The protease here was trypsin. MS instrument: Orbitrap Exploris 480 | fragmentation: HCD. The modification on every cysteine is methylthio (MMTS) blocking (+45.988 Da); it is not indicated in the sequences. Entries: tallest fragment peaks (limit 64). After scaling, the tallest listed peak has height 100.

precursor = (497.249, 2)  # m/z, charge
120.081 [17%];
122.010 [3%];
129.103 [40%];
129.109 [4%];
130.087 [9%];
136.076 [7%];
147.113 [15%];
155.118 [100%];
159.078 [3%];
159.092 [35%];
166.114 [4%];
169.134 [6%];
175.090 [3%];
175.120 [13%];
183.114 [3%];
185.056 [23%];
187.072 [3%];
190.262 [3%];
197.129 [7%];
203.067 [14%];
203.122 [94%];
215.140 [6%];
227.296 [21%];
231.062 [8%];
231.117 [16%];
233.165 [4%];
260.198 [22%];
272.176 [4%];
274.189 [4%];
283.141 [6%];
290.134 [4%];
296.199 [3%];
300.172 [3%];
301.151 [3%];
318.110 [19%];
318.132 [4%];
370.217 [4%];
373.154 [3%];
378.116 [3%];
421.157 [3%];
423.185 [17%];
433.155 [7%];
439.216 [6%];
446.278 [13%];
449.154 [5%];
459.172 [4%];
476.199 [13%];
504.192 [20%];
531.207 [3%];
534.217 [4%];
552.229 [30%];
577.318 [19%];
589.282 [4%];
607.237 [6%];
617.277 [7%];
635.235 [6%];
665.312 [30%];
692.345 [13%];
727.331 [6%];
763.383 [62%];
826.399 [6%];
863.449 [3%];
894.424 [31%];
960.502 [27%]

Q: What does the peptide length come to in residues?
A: It has 8 residues.

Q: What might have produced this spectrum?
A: VMADMWLK
Probability correct: 99%
Also possible: -

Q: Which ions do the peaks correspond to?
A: 129.103: y1-H2O, 130.087: y1-NH3, 147.113: y1, 159.092: Imm-W, 203.122: a2, 231.117: b2, 260.198: y2, 318.110: internal MAD, 433.155: internal DMW, 446.278: y3, 449.154: internal MADM, 504.192: internal ADMW, 577.318: y4, 692.345: y5, 763.383: y6, 894.424: y7

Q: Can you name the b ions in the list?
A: b2.